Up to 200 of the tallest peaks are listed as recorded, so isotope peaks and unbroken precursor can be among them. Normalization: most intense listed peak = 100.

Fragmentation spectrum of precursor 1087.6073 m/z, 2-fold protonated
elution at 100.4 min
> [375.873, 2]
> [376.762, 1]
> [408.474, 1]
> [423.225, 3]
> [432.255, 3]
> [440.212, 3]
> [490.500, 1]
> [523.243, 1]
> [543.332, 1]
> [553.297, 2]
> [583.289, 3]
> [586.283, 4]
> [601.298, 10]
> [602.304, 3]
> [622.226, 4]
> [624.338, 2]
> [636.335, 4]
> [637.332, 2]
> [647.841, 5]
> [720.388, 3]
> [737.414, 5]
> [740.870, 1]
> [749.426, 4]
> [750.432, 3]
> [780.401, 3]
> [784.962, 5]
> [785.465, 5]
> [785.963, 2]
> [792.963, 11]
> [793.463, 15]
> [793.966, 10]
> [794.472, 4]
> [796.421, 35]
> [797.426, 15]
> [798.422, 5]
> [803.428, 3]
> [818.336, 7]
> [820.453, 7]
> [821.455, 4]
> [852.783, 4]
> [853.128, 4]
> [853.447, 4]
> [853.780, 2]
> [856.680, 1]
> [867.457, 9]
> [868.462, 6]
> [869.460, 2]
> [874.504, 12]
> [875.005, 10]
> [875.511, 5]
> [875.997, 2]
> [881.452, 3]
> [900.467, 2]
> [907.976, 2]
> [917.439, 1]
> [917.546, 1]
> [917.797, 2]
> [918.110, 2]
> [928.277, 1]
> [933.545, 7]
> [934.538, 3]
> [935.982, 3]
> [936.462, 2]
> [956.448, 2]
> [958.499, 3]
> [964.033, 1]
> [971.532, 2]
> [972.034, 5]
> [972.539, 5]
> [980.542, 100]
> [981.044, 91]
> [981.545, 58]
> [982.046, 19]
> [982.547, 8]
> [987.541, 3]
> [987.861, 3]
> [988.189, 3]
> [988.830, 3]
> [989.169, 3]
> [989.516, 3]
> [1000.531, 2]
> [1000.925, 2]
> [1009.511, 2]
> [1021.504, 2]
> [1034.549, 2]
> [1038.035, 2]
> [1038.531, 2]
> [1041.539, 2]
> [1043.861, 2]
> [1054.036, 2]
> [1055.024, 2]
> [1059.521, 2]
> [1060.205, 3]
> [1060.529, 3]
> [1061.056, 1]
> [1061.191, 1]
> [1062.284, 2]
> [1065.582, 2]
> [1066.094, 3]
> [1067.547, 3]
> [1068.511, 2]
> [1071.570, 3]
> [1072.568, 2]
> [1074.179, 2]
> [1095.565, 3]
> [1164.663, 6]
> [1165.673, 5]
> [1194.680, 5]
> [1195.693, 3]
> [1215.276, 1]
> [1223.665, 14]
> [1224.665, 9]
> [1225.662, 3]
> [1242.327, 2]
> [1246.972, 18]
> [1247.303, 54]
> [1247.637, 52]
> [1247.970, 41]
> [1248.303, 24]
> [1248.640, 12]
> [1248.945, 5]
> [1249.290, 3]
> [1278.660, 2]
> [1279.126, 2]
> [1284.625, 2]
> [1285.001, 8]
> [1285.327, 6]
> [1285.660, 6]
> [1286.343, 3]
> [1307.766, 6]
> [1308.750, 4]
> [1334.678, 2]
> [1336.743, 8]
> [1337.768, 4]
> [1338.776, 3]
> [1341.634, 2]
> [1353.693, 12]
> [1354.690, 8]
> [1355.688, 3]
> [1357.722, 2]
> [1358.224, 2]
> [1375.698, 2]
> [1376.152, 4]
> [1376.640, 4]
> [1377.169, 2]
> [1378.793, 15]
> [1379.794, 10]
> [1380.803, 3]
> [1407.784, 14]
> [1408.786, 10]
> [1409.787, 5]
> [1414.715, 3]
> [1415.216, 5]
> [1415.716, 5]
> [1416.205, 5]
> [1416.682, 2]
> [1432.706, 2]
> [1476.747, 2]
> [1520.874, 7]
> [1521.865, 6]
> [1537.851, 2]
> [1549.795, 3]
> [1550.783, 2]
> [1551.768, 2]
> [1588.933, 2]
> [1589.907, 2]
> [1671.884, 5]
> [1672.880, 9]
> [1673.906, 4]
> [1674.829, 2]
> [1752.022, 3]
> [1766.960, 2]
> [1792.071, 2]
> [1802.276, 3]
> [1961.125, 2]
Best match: TIPDNLIALKN[+0.9840]LAPLYFEK 98%
Mods: deamidation on N11; Matched intensity: 39%; Cleavages seen: 11 of 18
Fragment matches: 423.225 (y3) | 586.283 (y4) | 796.421 (y6) | 867.457 (y7) | 980.542 (y8) | 1095.565 (y9) | 1223.665 (y10) | 1336.743 (y11) | 1407.784 (y12) | 1520.874 (y13) | 874.504 (y15++) | 1194.680 (b11) | 1307.766 (b12) | 1378.793 (b13) | 1588.933 (b15) | 1752.022 (b16) | 971.532 (y17-H2O++) | 972.034 (y17-NH3++) | 523.243 (b5-H2O) | 636.335 (b6-H2O) | 749.426 (b7-H2O) | 820.453 (b8-H2O) | 933.545 (b9-H2O) | 440.212 (internal IPDN) | 553.297 (internal PDNLI) | 624.338 (internal PDNLIA) | 637.332 (b6-H2O 13C) | 750.432 (b7-H2O 13C) | 797.426 (y6 13C) | 821.455 (b8-H2O 13C) | 868.462 (y7 13C) | 869.460 (y7 13C2) | 875.005 (y15++ 13C) | 875.511 (y15++ 13C2) | 972.539 (y17-NH3++ 13C) | 981.545 (y8 13C) | 982.547 (y8 13C2) | 1195.693 (b11 13C) | 1224.665 (y10 13C) | 1225.662 (y10 13C2) | 1379.794 (b13 13C) | 1380.803 (b13 13C2) | 1408.786 (y12 13C) | 1409.787 (y12 13C2) | 1521.865 (y13 13C)

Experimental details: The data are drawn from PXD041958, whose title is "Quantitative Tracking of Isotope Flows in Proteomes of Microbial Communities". Protease for the digest: trypsin. Instrument and fragmentation method: LTQ Orbitrap Velos, CID.